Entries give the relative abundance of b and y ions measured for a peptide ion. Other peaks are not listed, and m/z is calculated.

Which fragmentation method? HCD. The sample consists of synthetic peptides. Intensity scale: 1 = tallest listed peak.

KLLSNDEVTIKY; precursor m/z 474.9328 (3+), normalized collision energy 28
(182.08, 0.360) [y1]
(242.19, 0.200) [b2]
(262.66, 0.160) [y4++]
(310.18, 0.660) [y2]
(312.19, 0.100) [y5++]
(336.19, 0.070) [b6++]
(355.27, 0.270) [b3]
(400.71, 0.080) [b7++]
(423.26, 0.230) [y3]
(442.30, 0.100) [b4]
(500.77, 0.040) [b9++]
(524.31, 1.000) [y4]
(556.35, 0.090) [b5]
(623.38, 0.510) [y5]
(671.37, 0.520) [b6]
(752.42, 0.060) [y6]
(800.41, 0.690) [b7]
(867.45, 0.020) [y7]
(899.48, 0.070) [b8]
(1000.53, 0.020) [b9]
(1113.61, 0.030) [b10]

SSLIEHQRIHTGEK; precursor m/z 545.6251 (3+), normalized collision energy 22
(147.11, 0.040) [y1]
(175.07, 0.130) [b2]
(288.16, 0.110) [b3]
(401.24, 0.060) [b4]
(420.74, 0.020) [y7++]
(434.22, 0.030) [y4]
(476.25, 0.010) [b8++]
(484.77, 0.110) [y8++]
(532.80, 0.030) [b9++]
(553.30, 0.220) [y9++]
(571.28, 0.030) [y5]
(601.33, 0.020) [b10++]
(617.82, 0.670) [y10++]
(667.34, 0.020) [b6]
(674.36, 1.000) [y11++]
(730.90, 0.770) [y12++]
(744.88, 0.210) [b13++]
(774.42, 0.130) [y13++]

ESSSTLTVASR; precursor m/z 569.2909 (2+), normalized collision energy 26
(175.12, 0.040) [y1]
(217.08, 0.100) [b2]
(262.15, 0.140) [y2]
(304.11, 0.030) [b3]
(333.19, 0.450) [y3]
(374.22, 0.020) [y7++]
(391.15, 0.020) [b4]
(432.26, 0.350) [y4]
(461.25, 0.020) [y9++]
(492.19, 0.020) [b5]
(504.77, 0.020) [y10++]
(533.30, 1.000) [y5]
(605.28, 0.030) [b6]
(646.39, 0.630) [y6]
(747.44, 0.450) [y7]
(834.47, 0.280) [y8]
(921.50, 0.360) [y9]
(1008.53, 0.050) [y10]

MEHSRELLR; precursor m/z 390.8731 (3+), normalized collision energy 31
(175.12, 0.180) [y1]
(261.09, 0.040) [b2]
(288.20, 0.050) [y2]
(343.72, 0.050) [y5++]
(387.24, 0.380) [y6++]
(398.15, 0.020) [b3]
(401.29, 0.050) [y3]
(455.76, 1.000) [y7++]
(520.29, 0.990) [y8++]
(530.33, 0.070) [y4]

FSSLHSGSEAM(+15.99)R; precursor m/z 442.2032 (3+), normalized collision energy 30
(175.12, 0.100) [y1]
(235.11, 0.140) [b2]
(286.64, 0.020) [b5++]
(322.15, 0.020) [y2]
(393.19, 0.120) [y3]
(445.69, 0.800) [y8++]
(502.23, 0.120) [y9++]
(522.23, 0.060) [y4]
(545.75, 0.370) [y10++]
(589.27, 1.000) [y11++]
(609.27, 0.080) [y5]
(666.29, 0.350) [y6]
(753.32, 0.790) [y7]
(890.38, 0.210) [y8]

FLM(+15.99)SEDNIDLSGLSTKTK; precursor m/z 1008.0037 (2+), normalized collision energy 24
(248.16, 0.090) [y2]
(376.26, 0.090) [y3]
(408.20, 0.150) [b3]
(477.30, 0.110) [y4]
(564.34, 0.240) [y5]
(624.27, 0.100) [b5]
(734.44, 0.130) [y7]
(739.30, 0.170) [b6]
(804.41, 0.100) [y15++]
(821.47, 0.310) [y8]
(853.34, 0.080) [b7]
(877.93, 1.000) [y16++]
(934.56, 0.460) [y9]
(934.95, 0.150) [b17++]
(966.42, 0.210) [b8]
(1049.58, 0.630) [y10]
(1081.45, 0.180) [b9]
(1162.67, 0.140) [y11]
(1276.71, 0.340) [y12]
(1391.74, 0.320) [y13]
(1520.78, 0.130) [y14]
(1607.81, 0.310) [y15]

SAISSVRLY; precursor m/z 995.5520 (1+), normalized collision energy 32
(159.08, 0.050) [b2]
(272.16, 0.210) [b3]
(295.17, 0.050) [y2]
(359.19, 0.190) [b4]
(446.22, 0.110) [b5]
(451.27, 0.150) [y3]
(550.33, 0.150) [y4]
(637.37, 0.100) [y5]
(701.39, 1.000) [b7]
(724.40, 0.080) [y6]
(814.48, 0.410) [b8]

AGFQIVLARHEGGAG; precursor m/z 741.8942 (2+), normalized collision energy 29
(129.07, 0.020) [b2]
(147.08, 0.020) [y2]
(276.13, 0.440) [b3]
(390.16, 0.040) [y5]
(404.19, 0.560) [b4]
(483.76, 0.030) [y10++]
(517.28, 0.280) [b5]
(527.22, 0.140) [y6]
(540.30, 0.070) [y11++]
(547.32, 0.050) [b10++]
(604.33, 0.210) [y12++]
(611.84, 0.270) [b11++]
(616.35, 0.140) [b6]
(640.35, 0.110) [b12++]
(668.86, 0.260) [b13++]
(677.86, 0.180) [y13++]
(683.32, 0.220) [y7]
(704.38, 0.270) [b14++]
(706.38, 0.110) [y14++]
(729.43, 0.050) [b7]
(754.36, 0.460) [y8]
(800.47, 0.020) [b8]
(867.44, 0.740) [y9]
(956.57, 0.110) [b9]
(966.51, 1.000) [y10]
(1079.60, 0.530) [y11]
(1093.63, 0.090) [b10]
(1207.65, 0.080) [y12]
(1222.67, 0.020) [b11]

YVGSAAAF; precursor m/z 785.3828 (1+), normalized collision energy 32
(166.09, 0.290) [y1]
(237.12, 0.390) [y2]
(263.14, 1.000) [b2]
(308.16, 0.100) [y3]
(320.16, 0.320) [b3]
(407.19, 0.150) [b4]
(478.23, 0.210) [b5]
(549.27, 0.370) [b6]
(620.30, 0.130) [b7]

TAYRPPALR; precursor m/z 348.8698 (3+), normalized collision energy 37
(173.09, 0.080) [b2]
(175.12, 0.510) [y1]
(228.65, 0.050) [y4++]
(277.18, 0.160) [y5++]
(288.20, 0.050) [y2]
(355.23, 0.070) [y6++]
(359.24, 0.080) [y3]
(436.76, 0.260) [y7++]
(456.29, 0.400) [y4]
(472.28, 0.240) [y8++]
(553.35, 1.000) [y5]

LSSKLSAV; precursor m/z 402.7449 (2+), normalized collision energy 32
(118.09, 0.530) [y1]
(189.12, 0.230) [y2]
(201.12, 0.410) [b2]
(276.16, 0.040) [y3]
(389.24, 0.080) [y4]
(416.25, 0.890) [b4]
(517.33, 0.220) [y5]
(529.33, 0.100) [b5]
(604.37, 0.610) [y6]
(616.37, 0.070) [b6]
(687.40, 0.130) [b7]
(691.40, 1.000) [y7]

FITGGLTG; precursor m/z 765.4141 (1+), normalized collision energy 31
(177.09, 0.464) [y2]
(261.16, 0.839) [b2]
(290.17, 0.107) [y3]
(362.21, 0.268) [b3]
(419.23, 0.089) [b4]
(476.25, 1.000) [b5]
(505.26, 0.286) [y6]
(589.33, 0.214) [b6]
(690.38, 0.089) [b7]

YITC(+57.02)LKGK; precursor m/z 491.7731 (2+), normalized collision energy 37
(147.11, 0.070) [y1]
(204.13, 0.270) [y2]
(277.15, 0.170) [b2]
(303.18, 0.020) [y5++]
(332.23, 0.410) [y3]
(353.70, 0.060) [y6++]
(378.20, 0.020) [b3]
(410.24, 0.010) [y7++]
(445.31, 0.240) [y4]
(605.34, 0.220) [y5]
(706.39, 1.000) [y6]
(819.48, 0.130) [y7]

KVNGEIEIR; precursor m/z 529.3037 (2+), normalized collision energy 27
(175.12, 0.120) [y1]
(228.17, 0.110) [b2]
(288.20, 0.440) [y2]
(342.21, 0.030) [b3]
(385.71, 0.020) [b7++]
(417.25, 0.040) [y3]
(528.28, 0.030) [b5]
(530.33, 0.140) [y4]
(641.36, 0.040) [b6]
(659.37, 0.070) [y5]
(716.39, 0.170) [y6]
(770.40, 0.240) [b7]
(830.44, 1.000) [y7]
(883.49, 0.030) [b8]
(929.51, 0.540) [y8]